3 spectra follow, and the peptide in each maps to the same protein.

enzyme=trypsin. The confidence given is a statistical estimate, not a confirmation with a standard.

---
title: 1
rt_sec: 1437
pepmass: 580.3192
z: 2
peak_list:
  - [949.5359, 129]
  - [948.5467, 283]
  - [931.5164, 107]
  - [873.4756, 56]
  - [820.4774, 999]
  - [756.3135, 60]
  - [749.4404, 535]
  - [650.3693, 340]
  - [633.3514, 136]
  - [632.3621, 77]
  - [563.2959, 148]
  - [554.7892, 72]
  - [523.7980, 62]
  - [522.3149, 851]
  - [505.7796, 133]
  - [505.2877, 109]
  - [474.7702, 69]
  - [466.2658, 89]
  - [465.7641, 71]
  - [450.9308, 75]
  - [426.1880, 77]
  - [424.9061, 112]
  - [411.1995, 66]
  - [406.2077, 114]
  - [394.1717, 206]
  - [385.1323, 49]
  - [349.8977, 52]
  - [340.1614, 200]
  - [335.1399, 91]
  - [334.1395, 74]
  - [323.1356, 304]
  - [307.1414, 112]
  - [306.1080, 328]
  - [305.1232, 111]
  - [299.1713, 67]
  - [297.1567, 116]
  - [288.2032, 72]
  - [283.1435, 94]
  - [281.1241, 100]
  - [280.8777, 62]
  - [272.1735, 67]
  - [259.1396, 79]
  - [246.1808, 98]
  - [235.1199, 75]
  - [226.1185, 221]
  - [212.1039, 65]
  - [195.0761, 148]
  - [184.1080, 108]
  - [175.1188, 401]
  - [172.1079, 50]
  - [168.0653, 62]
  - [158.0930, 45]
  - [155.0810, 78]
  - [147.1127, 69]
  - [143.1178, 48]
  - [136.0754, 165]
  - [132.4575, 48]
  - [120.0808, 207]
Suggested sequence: NPQAVQPHLR, very high
Assignments: 820.4774 (y7); 522.3149 (y4); 749.4404 (y6); 175.1188 (y1); 650.3693 (y5); 323.1356 (b3-NH3); 948.5467 (y8); 226.1185 (internal-PQ); 394.1717 (b4-NH3); 340.1614 (b3); 195.0761 (b2-NH3); 633.3514 (y5-NH3); 297.1567 (internal-PQA); 505.2877 (y4-NH3); 184.1080 (a2); 931.5164 (y8-NH3); 235.1199 (internal-PH); 288.2032 (y2); 474.7702 (y8++); 299.1713 (internal-QAV); 411.1995 (b4); 212.1039 (b2); 158.0930 (y1-NH3)

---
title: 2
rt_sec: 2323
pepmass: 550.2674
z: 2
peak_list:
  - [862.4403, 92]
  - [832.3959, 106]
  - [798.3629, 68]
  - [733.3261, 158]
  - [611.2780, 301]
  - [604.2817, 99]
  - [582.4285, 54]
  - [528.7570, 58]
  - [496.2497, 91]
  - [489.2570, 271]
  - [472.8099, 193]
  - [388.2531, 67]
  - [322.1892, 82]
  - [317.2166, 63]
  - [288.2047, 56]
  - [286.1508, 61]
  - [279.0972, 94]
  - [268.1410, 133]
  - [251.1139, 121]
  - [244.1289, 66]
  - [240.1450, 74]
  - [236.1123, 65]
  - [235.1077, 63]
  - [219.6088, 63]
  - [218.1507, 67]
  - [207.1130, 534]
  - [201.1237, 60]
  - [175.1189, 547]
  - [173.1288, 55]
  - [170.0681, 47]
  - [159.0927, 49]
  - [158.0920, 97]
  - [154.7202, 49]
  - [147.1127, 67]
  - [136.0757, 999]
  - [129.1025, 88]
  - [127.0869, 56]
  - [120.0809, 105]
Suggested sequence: (-17.03)-QRVEDWQR, very high
Assignments: 175.1189 (y1); 611.2780 (b5); 489.2570 (y3); 733.3261 (y5); 268.1410 (b2); 251.1139 (b2-NH3); 832.3959 (y6); 604.2817 (y4); 158.0920 (y1-NH3); 496.2497 (b4); 240.1450 (a2); 286.1508 (y2-NH3); 159.0927 (Imm-W)

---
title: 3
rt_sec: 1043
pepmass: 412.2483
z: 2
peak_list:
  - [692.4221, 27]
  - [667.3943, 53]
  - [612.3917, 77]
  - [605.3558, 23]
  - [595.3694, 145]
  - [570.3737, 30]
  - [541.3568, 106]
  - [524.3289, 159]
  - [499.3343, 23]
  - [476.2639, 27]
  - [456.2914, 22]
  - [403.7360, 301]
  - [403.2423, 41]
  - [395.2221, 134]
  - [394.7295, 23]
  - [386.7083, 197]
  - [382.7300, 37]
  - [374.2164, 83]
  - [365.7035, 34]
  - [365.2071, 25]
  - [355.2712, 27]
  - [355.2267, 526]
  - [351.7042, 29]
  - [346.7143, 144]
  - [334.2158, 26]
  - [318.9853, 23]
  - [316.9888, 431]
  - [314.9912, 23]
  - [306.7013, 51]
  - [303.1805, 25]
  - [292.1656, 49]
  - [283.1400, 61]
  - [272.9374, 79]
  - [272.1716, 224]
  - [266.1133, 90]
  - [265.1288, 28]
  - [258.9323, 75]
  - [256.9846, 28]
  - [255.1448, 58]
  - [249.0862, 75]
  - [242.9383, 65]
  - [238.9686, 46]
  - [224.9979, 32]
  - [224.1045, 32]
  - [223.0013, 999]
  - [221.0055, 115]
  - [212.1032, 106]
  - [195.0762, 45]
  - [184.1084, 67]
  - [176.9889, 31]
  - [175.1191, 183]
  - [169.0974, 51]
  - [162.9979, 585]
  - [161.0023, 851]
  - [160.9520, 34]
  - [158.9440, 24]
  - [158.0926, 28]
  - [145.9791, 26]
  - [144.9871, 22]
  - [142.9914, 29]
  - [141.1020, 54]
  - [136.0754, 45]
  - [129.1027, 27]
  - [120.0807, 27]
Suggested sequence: NPALRPR, very high
Assignments: 355.2267 (y6++); 403.7360 (prec-NH3++); 272.1716 (y2); 175.1191 (y1); 524.3289 (y4-NH3); 595.3694 (y5-NH3); 346.7143 (y6-NH3++); 541.3568 (y4); 212.1032 (b2); 266.1133 (b3-NH3); 612.3917 (y5); 184.1084 (a2); 283.1400 (b3); 255.1448 (a3); 306.7013 (y5++); 195.0762 (b2-NH3); 403.2423 (prec-H2O++); 265.1288 (b3-H2O); 158.0926 (y1-NH3); 692.4221 (y6-NH3)

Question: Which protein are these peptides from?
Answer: Dynein heavy chain 6 (PTSG_11867, F2U1T2, Salpingoeca rosetta).